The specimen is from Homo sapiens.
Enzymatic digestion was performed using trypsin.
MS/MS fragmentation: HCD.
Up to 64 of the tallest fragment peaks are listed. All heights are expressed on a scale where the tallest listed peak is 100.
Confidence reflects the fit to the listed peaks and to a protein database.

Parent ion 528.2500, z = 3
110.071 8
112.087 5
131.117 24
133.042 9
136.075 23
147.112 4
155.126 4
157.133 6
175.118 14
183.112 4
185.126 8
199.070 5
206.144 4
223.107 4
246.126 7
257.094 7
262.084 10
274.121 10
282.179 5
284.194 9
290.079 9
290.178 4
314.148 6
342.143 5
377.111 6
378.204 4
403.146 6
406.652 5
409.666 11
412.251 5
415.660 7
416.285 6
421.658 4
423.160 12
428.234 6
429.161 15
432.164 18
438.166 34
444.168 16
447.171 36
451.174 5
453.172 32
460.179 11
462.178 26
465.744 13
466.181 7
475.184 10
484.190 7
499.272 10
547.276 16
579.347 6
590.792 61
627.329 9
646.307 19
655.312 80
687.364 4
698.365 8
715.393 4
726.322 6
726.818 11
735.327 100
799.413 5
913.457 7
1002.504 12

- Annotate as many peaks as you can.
  112.087,R-17 immonium
133.042,C(cam) immonium
136.075,Y immonium
175.118,y(1)
246.126,a(2)
262.084,internal C(cam)E-28
274.121,b(2)
290.079,internal C(cam)E
377.111,internal C(cam)ES
428.234,y(4)-17
465.744,y(9)(2+)
499.272,y(5)-17
547.276,y(10)(2+)
590.792,y(11)(2+)
627.329,y(6)-17
646.307,y(12)-18(2+)
655.312,y(12)(2+)
698.365,y(7)-17
715.393,y(7)
726.322,y(13)-18(2+)
726.818,y(13)-17(2+)
735.327,y(13)(2+)
799.413,y(8)-17
913.457,y(9)-17

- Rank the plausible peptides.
  1) IC(cam)ESYNTAQAGGRR, 99%

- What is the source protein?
  RING finger and CHY zinc finger domain-containing protein 1 (RCHY1, Q96PM5), residues 242 to 255.

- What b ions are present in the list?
  b2.